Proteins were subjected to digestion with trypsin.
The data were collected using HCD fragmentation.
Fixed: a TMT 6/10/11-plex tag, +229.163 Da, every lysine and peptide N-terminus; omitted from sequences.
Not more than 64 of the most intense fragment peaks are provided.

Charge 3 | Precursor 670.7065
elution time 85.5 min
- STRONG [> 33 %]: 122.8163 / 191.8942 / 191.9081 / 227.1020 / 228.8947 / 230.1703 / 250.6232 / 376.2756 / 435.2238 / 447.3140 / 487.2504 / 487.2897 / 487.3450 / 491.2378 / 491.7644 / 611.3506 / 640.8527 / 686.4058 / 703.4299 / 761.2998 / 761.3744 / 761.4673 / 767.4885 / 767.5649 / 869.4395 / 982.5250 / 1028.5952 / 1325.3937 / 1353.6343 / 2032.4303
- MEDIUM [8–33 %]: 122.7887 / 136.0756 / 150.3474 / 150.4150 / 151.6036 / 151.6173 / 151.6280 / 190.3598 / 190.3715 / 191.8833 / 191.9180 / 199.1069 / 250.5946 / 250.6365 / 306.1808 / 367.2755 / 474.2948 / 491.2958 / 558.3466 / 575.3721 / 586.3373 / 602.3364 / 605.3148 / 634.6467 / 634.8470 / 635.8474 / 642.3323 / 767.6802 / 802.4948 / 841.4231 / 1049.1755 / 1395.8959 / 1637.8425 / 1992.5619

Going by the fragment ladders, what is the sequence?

Charge 3+ and m/z 670.7065 put the neutral mass of the precursor at 2009.098 Da.

Reading from the C-terminal end, the y series starts at water plus a proton (19.018):
y1 376.2756: +357.2578 = K(+229.16)
y2 447.3140: +71.0384 = A
y3 575.3721: +128.0581 = Q
y4 703.4299: +128.0578 = Q
y5 802.4948: +99.0649 = V
y7 1028.5952: +226.1004 = a gap that could be E + P
Beyond the last y ion, up to the whole peptide (MH+): 981.51 = a gap, not read here

Here is the b series, read from the N-terminus and starting from a proton (1.007):
b2 474.2948: +473.2875 = a gap that could be F + P, or L/I + M, after taking off the terminal +229.16
b3 611.3506: +137.0558 = H
b5 869.4395: +258.0889 = tentatively E + E
b6 982.5250: +113.0855 = L/I

Result: [473.2875]H[258.0889]L[226.1004]VQQAK, incomplete where a mass is shown. Leu and Ile weigh the same, so both are written L.

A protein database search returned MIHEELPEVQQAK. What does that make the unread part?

The gap of 473.2875 is [TMT6plex]-MI, calculated 473.287.
The gap of 258.0889 is EE, calculated 258.085.
The gap of 226.1004 is PE, calculated 226.095.
Its calculated mass is 2009.102 Da, and the precursor gives 2009.098.

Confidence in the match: 99%
Fragment annotation: 376.2756 = y(1) +K, 447.3140 = y(2) +A, 575.3721 = y(3) +Q, 703.4299 = y(4) +Q, 802.4948 = y(5) +V, 1028.5952 = y(7) +PE, 474.2948 = b(2) +MI, 611.3506 = b(3) +H, 306.1808 = b(3)^2+, 869.4395 = b(5) +EE, 435.2238 = b(5)^2+, 982.5250 = b(6) +L, 491.7644 = b(6)^2+, 558.3466 = y(3)-NH3, 686.4058 = y(4)-NH3, 230.1703 = tag ion